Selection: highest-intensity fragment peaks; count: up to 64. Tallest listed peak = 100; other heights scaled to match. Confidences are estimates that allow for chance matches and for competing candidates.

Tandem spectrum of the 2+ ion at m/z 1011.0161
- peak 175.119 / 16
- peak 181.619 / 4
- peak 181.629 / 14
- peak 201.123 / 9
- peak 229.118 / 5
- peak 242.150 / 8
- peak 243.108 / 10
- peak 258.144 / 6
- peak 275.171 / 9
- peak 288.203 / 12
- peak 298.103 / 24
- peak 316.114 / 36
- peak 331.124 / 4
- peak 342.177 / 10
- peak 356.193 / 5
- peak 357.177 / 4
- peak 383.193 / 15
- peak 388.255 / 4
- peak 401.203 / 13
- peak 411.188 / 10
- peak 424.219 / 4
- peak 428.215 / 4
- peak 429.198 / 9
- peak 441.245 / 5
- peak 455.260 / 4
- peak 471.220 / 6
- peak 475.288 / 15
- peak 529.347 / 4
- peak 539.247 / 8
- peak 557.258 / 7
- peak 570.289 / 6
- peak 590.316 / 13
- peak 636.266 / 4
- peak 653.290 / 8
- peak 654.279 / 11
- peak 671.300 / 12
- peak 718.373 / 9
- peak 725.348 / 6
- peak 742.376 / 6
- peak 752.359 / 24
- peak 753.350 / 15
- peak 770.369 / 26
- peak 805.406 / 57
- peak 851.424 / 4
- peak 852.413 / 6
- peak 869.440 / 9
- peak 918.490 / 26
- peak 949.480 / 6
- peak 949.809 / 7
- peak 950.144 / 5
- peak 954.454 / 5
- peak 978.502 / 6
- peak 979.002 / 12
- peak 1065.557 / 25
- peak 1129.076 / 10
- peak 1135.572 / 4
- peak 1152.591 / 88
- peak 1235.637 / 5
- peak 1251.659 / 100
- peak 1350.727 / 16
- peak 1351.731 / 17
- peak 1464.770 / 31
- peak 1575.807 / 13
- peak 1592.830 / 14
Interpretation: EADIQNVVSFISQDSIQK
ID confidence: 99%
Elemental formula: C87H141N23O32 | Monoisotopic mass: 2020.0113 Da | Backbone bonds with an ion: 14 of 17 | Stretches of unproven order: E1-D3, Q17-K18
Ions assigned: 275.17 [y2], 388.26 [y3], 475.29 [y4], 590.32 [y5], 718.37 [y6], 805.41 [y7], 918.49 [y8], 1065.56 [y9], 1152.59 [y10], 1251.66 [y11], 1350.73 [y12], 1464.77 [y13], 1592.83 [y14], 316.11 [b3], 429.20 [b4], 557.26 [b5], 671.30 [b6], 770.37 [b7], 869.44 [b8], 258.14 [y2-NH3], 1135.57 [y10-NH3], 1575.81 [y14-NH3], 298.10 [b3-H2O], 411.19 [b4-H2O], 539.25 [b5-H2O], 653.29 [b6-H2O], 654.28 [b6-NH3], 752.36 [b7-H2O], 851.42 [b8-H2O], 852.41 [b8-NH3], 401.20 [a4], 742.38 [a7], 201.12 [internal IS], 229.12 [internal DI], 242.15 [internal IQ], 243.11 [internal QN], 331.12 [internal SQD], 342.18 [internal QNV], 356.19 [internal IQN], 357.18 [internal DIQ], 428.22 [internal ADIQ], 441.25 [internal QNVV], 455.26 [internal IQNV], 471.22 [internal DIQN], 1351.73 [y12 isotope]

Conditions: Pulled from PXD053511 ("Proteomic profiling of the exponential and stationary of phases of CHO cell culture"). The sample analysed here came from Cricetulus griseus. Experimental condition: strain: CHO-K1GS (non-antibody producing); material: cell pellet; medium: CD FortiCHO with 4 mM L-glutamine; treatment: cycloheximide before harvest; dose: 100 µg/ml for 5 min; time: 96 h (exponential phase). The peptides result from digestion with trypsin. The measurements used Orbitrap Eclipse as the mass spectrometer and HCD for fragmentation.